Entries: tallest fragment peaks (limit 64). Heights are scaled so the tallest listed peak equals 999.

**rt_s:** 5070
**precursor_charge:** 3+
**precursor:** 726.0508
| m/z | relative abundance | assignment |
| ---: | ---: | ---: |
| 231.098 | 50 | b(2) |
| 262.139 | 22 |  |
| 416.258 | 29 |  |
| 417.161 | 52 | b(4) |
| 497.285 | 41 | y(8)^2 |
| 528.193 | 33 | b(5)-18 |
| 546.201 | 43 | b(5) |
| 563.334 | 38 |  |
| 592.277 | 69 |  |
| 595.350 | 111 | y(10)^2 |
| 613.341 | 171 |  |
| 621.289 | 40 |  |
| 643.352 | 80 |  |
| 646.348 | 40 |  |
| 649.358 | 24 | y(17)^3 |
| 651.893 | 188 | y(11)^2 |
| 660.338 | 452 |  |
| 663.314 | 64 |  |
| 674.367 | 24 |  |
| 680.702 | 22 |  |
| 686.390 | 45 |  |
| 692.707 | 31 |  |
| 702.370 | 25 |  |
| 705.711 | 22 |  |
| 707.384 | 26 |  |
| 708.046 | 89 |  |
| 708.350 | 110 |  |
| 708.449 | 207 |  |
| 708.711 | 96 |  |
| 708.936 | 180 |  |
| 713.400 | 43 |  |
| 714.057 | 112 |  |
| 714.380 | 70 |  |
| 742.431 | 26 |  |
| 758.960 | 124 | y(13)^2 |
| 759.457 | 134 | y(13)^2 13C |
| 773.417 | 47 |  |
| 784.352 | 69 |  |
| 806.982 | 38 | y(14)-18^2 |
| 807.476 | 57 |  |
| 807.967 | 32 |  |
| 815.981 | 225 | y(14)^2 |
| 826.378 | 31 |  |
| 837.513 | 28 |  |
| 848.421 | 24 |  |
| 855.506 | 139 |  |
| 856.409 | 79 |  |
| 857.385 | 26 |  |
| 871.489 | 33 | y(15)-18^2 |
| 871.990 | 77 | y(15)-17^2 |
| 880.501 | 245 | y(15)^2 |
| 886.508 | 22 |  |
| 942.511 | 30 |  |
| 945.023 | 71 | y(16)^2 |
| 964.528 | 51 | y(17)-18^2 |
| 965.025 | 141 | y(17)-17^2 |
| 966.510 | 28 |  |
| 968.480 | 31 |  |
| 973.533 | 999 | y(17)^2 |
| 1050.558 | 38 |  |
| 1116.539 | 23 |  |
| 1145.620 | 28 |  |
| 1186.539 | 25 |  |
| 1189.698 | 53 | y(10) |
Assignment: TQ[+0.9840]GQ[+0.9840]ENTIIPVVITVYKDR (confidence 0.90)
Molecular formula: C96H158N24O33
Theoretical neutral mass: 2175.1423 Da
Intensity explained: 49%
Bonds covered: 8 of 18
Order not fixed by the main ion series: T1-Q2, T7-I8, P10-V11, V12-R19

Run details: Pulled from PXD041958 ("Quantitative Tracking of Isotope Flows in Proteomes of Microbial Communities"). Sample details: organism: acid mine drainage microbial community; material: biofilm; time: time point 0; setting: laboratory bioreactor, 40 °C, aerobic. Enzyme used for proteolysis: trypsin. Spectra from LTQ Orbitrap Velos, fragmentation method CID.